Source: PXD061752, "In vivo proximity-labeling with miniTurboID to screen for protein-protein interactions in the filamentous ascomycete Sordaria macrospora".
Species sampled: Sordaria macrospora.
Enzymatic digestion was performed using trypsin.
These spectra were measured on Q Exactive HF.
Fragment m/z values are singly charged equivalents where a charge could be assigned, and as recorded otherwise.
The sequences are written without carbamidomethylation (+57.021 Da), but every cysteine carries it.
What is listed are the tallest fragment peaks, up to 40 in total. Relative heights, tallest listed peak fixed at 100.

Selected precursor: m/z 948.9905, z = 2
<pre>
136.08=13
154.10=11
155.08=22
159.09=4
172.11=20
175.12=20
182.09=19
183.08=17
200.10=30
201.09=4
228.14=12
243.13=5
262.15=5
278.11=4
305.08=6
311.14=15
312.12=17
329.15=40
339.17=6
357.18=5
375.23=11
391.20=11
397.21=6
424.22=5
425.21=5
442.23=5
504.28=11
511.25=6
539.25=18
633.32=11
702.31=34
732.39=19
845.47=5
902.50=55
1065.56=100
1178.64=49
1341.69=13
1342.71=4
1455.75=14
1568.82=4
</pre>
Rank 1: QAELNYIYGLVEELSR, secure
Modifications: none | Formula: C85H133N21O28 | Cleavages seen: 14 of 15 | From protein: Uncharacterized protein (SMACR_05559, A0A8S8ZTV1) | Protein positions: 23-38 | Peptide ends: one end was not made by the enzyme | Order not fixed by the main ion series: Q1-A2
Fragment assignments:
175.12,y(1)
262.15,y(2)
375.23,y(3)
504.28,y(4)
633.32,y(5)
732.39,y(6)
845.47,y(7)
902.50,y(8)
1065.56,y(9)
1178.64,y(10)
1341.69,y(11)
1455.75,y(12)
1568.82,y(13)
200.10,b(2)
329.15,b(3)
442.23,b(4)
182.09,b(2)-H2O
183.08,b(2)-NH3
311.14,b(3)-H2O
312.12,b(3)-NH3
424.22,b(4)-H2O
425.21,b(4)-NH3
539.25,b(5)-NH3
702.31,b(6)-NH3
172.11,a(2)
201.09,AE internal
228.14,LN internal
243.13,EL internal
278.11,NY internal
339.17,ELN-H2O internal
357.18,ELN internal
391.20,LNY internal
136.08,Imm-Y